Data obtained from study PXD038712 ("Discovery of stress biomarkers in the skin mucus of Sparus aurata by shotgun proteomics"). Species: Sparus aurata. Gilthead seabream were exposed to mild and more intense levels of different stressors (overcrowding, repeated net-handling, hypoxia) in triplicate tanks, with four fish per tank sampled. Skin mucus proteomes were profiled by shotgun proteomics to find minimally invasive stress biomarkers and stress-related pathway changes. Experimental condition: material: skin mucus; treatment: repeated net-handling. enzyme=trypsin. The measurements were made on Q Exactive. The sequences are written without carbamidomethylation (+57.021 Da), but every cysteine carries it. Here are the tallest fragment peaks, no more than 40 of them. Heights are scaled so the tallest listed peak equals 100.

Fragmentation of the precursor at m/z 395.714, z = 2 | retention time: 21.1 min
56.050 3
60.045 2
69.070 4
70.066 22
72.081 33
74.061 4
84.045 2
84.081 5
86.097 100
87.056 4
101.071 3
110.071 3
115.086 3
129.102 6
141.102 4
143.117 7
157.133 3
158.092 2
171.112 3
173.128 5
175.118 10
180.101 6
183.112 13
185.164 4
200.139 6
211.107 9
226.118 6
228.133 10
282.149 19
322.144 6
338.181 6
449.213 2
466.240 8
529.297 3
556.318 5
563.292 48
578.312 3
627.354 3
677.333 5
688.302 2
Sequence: VAGM[Oxidation]LQR [50%]
Observed mass: 789.413 Da
Annotation: y1 = 175.118; y4 = 563.292; y4 2+ = 282.149; b2 = 171.112; b3 = 228.133; y1-NH3 = 158.092; y5-CH4SO = 556.318; y6-CH4SO = 627.354; a2 = 143.117; a3 = 200.139; imm. V = 72.081; imm. Q-NH3 = 84.045; imm. L/I = 86.097; imm. Q = 101.071